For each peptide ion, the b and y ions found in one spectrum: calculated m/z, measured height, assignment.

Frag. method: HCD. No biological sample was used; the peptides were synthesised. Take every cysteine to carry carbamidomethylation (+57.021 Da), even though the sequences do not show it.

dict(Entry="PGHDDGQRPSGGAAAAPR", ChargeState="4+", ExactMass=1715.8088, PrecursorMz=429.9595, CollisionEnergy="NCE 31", mz_array=[155.081,175.119,243.145,272.172,343.209,349.825,387.839,414.246,427.728,432.191,480.718,485.283,524.234,552.745,556.320,581.255,613.342,616.774,652.292,670.363,757.395,863.375,1161.503], intensity_array=[3,20,4,29,46,2,3,100,2,72,5,63,5,10,8,39,6,15,5,25,6,60,2], ion=["b2+","y1+","y5++","y2+","y3+","b10+++","b12+++","y4+","y10++","b8++","b9++","y5+","b10++","b11++","y6+","b12++","y7+","b13++","b14++","y8+","y9+","b8+","b12+"])

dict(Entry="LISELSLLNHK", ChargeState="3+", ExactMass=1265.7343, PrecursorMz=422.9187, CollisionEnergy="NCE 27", mz_array=[147.113,227.175,256.153,284.172,312.695,314.207,356.211,398.215,412.753,443.250,477.274,511.299,520.790,556.334,577.332,624.383,643.366,711.415,824.499,953.541,1040.573], intensity_array=[6,24,2,18,5,4,9,27,38,7,10,43,100,1,19,32,3,86,50,7,8], ion=["y1+","b2+","y4++","y2+","y5++","b3+","y6++","y3+","y7++","b4+","y8++","y4+","y9++","b5+","y10++","y5+","b6+","y6+","y7+","y8+","y9+"])

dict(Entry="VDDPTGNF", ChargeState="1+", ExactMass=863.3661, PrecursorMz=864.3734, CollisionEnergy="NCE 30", mz_array=[166.086,215.103,280.129,330.130,337.151,427.182,438.198,528.230,535.251,585.251,650.278,699.294], intensity_array=[3,3,8,34,10,10,7,16,100,20,16,29], ion=["y1+","b2+","y2+","b3+","y3+","b4+","y4+","b5+","y5+","b6+","y6+","b7+"])

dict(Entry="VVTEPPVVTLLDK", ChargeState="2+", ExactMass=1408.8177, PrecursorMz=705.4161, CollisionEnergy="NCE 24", mz_array=[199.144,262.140,300.192,375.224,429.234,442.776,491.303,589.356,606.348,655.882,688.424,884.545,981.598,1110.641,1211.688], intensity_array=[32,1,13,1,20,2,92,3,11,2,2,9,100,11,41], ion=["b2+","y2+","b3+","y3+","b4+","y8++","y9++","y5+","y11++","y12++","y6+","y8+","y9+","y10+","y11+"])

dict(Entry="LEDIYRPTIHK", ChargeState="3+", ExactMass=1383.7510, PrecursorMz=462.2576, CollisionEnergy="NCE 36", mz_array=[147.113,243.134,284.172,358.161,376.232,397.256,457.764,514.306,571.819,595.356,636.341,751.457,790.409,914.521,988.510,1027.605,1142.632], intensity_array=[81,51,100,29,3,7,12,22,29,22,27,9,3,29,77,5,4], ion=["y1+","b2+","y2+","b3+","y6++","y3+","y7++","y8++","y9++","y5+","y10++","y6+","b6+","y7+","b8+","y8+","y9+"])

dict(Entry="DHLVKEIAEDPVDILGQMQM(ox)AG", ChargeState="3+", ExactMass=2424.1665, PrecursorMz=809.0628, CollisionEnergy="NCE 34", mz_array=[147.076,253.093,294.112,366.177,418.237,422.170,453.756,465.246,518.277,553.211,575.791,593.341,624.317,673.851,722.383,731.365,738.291,787.907,835.467,844.449,851.375,872.959,906.504,936.989,1035.547,1150.574], intensity_array=[12,58,45,44,1,11,3,27,20,9,28,4,15,16,21,100,4,31,16,6,3,3,8,5,13,21], ion=["y2+","b2+","y3+","b3+","b7++","y4+","b8++","b4+","b9++","y5+","b10++","b5+","b11++","b12++","b6+","b13++","y7+","b14++","b7+","b15++","y8+","b16++","b8+","b17++","b9+","b10+"])

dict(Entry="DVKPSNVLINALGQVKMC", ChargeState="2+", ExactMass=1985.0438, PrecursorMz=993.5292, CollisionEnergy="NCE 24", mz_array=[438.184,822.434,886.482,904.509,936.016,1020.497,1643.861], intensity_array=[33,67,100,100,100,33,100], ion=["y3+","y15++","y16++","b17++","y17++","y9+","y15+"])

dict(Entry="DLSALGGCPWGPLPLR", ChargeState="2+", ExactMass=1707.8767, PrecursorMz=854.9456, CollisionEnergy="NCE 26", mz_array=[175.119,229.118,316.150,385.256,387.187,468.277,500.271,548.292,557.293,595.393,605.313,614.314,652.414,661.856,697.374,740.890,774.345,838.493,935.546,1057.477,1095.577,1114.499,1152.598,1209.620,1322.704,1324.635,1393.741,1480.773], intensity_array=[7,13,8,30,28,2,16,3,7,11,1,5,27,13,7,6,10,4,79,4,15,1,30,100,19,3,5,2], ion=["y1+","b2+","b3+","y3+","b4+","y8++","b5+","y9++","b6+","y5+","y11++","b7+","y6+","y12++","y13++","y14++","b8+","y7+","y8+","b10+","y9+","b11+","y10+","y11+","y12+","b13+","y13+","y14+"])

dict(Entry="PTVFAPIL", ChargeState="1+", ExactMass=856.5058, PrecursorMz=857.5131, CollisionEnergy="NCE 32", mz_array=[199.108,245.186,298.176,342.239,413.276,445.245,516.282,613.334], intensity_array=[50,14,74,100,24,82,62,25], ion=["b2+","y2+","b3+","y3+","y4+","b4+","b5+","b6+"])

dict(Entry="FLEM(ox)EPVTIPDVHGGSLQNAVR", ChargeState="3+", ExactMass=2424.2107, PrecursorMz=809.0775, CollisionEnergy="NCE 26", mz_array=[175.119,261.160,519.776,537.238,569.310,587.326,666.280,675.350,731.892,782.416,791.385,831.950,880.476,901.485,944.997,1018.515,1076.533,1083.036,1349.692], intensity_array=[8,18,13,5,13,5,16,63,16,18,5,5,100,16,5,16,5,5,24], ion=["y1+","b2+","y10++","b4+","y11++","y5+","b5+","y13++","y14++","y15++","b14++","y16++","y17++","y9+","y18++","y19++","b9+","y20++","y13+"])

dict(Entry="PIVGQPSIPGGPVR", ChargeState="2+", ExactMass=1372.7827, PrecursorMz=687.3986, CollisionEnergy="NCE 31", mz_array=[175.119,211.144,310.213,367.234,440.256,485.283,495.293,582.336,679.377,695.420,782.452,792.461,879.505,1007.563,1064.585,1163.653,1276.737], intensity_array=[4,42,16,7,4,1,17,32,2,2,4,2,100,7,31,26,1], ion=["y1+","b2+","b3+","b4+","y9++","y5+","b5+","y6+","b7+","y7+","y8+","b8+","y9+","y10+","y11+","y12+","y13+"])